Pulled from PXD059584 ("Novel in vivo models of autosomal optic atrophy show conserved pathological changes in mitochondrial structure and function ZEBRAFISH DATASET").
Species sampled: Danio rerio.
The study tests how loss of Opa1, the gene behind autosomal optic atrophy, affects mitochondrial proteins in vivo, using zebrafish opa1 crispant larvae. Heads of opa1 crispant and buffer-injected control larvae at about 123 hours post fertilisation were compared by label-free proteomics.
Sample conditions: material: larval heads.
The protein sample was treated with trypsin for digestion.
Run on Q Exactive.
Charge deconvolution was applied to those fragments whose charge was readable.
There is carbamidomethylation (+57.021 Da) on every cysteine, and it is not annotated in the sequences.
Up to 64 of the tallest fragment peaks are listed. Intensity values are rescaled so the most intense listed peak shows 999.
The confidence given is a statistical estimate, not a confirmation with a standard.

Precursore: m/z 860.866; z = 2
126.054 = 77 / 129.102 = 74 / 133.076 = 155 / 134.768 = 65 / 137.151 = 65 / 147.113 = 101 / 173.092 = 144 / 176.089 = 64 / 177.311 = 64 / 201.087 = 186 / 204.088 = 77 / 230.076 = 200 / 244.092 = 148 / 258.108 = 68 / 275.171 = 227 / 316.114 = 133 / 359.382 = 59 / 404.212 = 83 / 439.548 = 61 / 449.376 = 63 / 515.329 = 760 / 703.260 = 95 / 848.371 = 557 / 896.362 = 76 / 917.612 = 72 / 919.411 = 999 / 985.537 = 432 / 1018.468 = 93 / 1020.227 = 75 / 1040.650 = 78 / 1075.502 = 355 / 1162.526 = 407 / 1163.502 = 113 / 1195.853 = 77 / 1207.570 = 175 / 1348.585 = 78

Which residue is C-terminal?
K, lysine.

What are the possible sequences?
AEDGGESGVASNQDEGAK (99%)

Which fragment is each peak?
  147.11 y1
  275.17 y3
  404.21 y4
  848.37 y8
  919.41 y9
  1018.47 y10
  1075.50 y11
  1162.53 y12
  1348.59 y14
  201.09 b2
  316.11 b3
  703.26 b8
  129.10 y1-18
  173.09 a2
  230.08 internal-DGG
  244.09 internal-QD
  258.11 internal-EGA

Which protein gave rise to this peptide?
A kinase (PRKA) anchor protein 8-like (akap8l, A0A0H2UKW6), residues 323 to 340.

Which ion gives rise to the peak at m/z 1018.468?
Ion: y10. m/z: 1018.468. Corresponds to the last 10 residues (VASNQDEGAK), charge 1+.

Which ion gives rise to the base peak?
You are looking at y9 at m/z 919.411, which corresponds to the last 9 residues (ASNQDEGAK), charge 1+.

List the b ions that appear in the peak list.
b2, b3 and b8.